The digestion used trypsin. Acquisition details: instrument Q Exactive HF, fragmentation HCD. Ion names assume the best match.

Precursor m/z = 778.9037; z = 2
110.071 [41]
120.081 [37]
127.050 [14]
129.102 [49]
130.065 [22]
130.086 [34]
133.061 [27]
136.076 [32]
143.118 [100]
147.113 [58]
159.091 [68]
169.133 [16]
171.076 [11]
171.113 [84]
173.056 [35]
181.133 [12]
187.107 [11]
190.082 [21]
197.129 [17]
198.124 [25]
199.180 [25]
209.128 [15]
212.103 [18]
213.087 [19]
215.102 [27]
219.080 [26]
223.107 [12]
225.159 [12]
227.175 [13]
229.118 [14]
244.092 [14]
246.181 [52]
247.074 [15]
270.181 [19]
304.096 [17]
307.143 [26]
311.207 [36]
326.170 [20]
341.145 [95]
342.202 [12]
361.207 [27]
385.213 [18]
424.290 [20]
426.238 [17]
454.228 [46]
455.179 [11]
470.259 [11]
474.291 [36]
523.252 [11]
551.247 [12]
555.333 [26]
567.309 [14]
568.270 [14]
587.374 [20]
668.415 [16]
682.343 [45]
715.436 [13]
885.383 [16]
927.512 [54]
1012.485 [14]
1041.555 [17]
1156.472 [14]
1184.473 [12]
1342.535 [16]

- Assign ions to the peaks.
  147.113: y1+
246.181: y2+
361.207: y3+
474.291: y4+
587.374: y5+
715.436: y6+
927.512: y8+
1041.555: y9+
171.113: b2+
270.181: b3+
129.102: y1-H2O+
130.086: y1-NH3+
143.118: a2+
341.145: int. PDQ
342.202: int. ILD
454.228: int. PDQI
470.259: int. DQIL
567.309: int. PDQIL
682.343: int. PDQILD

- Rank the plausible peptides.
  GLVDMNPDQILDVK (confidence 99%)